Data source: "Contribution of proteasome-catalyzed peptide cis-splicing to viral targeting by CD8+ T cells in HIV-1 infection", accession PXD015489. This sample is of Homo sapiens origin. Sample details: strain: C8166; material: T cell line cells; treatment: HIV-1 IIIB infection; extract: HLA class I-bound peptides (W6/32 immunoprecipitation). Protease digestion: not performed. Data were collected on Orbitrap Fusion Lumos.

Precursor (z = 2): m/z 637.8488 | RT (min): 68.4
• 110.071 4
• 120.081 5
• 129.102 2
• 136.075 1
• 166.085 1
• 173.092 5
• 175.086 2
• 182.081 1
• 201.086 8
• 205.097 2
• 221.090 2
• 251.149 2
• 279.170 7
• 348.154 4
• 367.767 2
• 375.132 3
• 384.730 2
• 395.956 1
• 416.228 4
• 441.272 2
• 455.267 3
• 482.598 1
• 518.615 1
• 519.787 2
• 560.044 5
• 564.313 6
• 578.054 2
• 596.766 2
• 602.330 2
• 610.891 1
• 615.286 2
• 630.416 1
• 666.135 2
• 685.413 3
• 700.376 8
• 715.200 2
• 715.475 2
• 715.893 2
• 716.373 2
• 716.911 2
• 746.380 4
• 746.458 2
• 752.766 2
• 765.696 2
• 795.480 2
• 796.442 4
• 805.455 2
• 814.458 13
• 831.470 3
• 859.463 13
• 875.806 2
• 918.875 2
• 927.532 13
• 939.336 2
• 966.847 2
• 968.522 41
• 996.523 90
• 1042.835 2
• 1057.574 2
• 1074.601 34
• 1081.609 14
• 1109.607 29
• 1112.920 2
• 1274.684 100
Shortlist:
* AEFLERLHLF - 99%
Elemental formula: C61H91N15O15 | Order taken from the database: none
Assignments: 110.071 imm(H), 120.081 imm(F), 166.085 y1, 173.092 a2, 201.086 b2, 251.149 internal LH, 279.170 y2, 348.154 b3, 416.228 y3, 455.267 y7-H2O^2+, 602.330 y9^2+, 685.413 y5, 746.380 b6, 796.442 y6-H2O, 814.458 y6, 831.470 a7, 859.463 b7, 927.532 y7, 968.522 a8, 996.523 b8, 1057.574 y8-NH3, 1074.601 y8, 1081.609 a9, 1109.607 b9, 1274.684 precursor